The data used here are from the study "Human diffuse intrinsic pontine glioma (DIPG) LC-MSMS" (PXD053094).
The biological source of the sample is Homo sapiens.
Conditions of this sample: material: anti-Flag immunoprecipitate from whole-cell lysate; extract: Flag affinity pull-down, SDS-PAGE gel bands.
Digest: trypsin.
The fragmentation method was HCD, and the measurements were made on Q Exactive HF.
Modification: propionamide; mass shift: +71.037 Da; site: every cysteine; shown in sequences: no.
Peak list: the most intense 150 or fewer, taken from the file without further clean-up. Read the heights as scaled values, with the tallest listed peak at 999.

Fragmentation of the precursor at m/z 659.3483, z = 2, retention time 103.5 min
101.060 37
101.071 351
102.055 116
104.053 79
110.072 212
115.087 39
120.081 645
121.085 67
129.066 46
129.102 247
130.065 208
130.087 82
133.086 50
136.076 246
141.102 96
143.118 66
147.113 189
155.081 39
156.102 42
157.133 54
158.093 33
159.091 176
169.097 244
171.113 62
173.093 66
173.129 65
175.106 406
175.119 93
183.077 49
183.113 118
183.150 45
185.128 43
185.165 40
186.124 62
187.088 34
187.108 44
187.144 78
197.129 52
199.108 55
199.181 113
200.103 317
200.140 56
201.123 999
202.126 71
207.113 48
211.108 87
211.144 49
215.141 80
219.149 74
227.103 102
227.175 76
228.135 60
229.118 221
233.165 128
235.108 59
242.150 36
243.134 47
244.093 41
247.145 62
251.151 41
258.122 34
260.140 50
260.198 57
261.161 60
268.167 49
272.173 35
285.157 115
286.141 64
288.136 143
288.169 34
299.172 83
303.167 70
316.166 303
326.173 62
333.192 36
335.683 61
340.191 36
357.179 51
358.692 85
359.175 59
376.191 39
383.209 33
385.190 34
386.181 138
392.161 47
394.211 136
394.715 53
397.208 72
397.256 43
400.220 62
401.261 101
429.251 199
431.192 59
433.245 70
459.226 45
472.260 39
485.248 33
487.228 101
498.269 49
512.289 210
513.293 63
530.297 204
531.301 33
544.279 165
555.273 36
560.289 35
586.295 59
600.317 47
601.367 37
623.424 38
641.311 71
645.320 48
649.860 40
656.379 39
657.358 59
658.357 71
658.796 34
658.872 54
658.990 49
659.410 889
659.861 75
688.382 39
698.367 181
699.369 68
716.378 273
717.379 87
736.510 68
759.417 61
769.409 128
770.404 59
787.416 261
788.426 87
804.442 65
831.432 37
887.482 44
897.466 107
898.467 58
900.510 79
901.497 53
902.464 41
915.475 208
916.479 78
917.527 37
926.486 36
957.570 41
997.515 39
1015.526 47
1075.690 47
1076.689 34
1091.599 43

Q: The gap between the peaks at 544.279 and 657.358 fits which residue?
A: gap=113.079; residue=leucine or isoleucine (L/I); residue mass=113.084

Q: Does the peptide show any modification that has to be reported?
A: No, nothing to report.

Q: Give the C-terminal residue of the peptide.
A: G, that is, glycine.

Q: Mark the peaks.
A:
mz,ion
175.106,y2
303.167,y3
560.289,y5
229.118,b2
326.173,b3
397.208,b4
544.279,b5
657.358,b6
1015.526,b9
285.157,y3-H2O
286.141,y3-NH3
357.179,y4-NH3
211.108,b2-H2O
926.486,b8-H2O
997.515,b9-H2O
201.123,a2
299.172,internal-AQV
316.166,internal-PAF
359.175,internal-TWA
386.181,internal-WAQ
429.251,internal-IPAF
433.245,internal-AFLT
485.248,internal-WAQV
487.228,internal-TWAQ
530.297,internal-PAFLT
716.378,internal-PAFLTW
101.071,Q immonium
120.081,F immonium
159.091,W immonium
121.085,F immonium 13C
202.126,a2 13C
531.301,internal-PAFLT 13C
717.379,internal-PAFLTW 13C

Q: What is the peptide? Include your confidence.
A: DIPAFLTWAQVG
Estimated confidence: secure, 99%

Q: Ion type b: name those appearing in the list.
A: b2, b3, b4, b5, b6 and b9.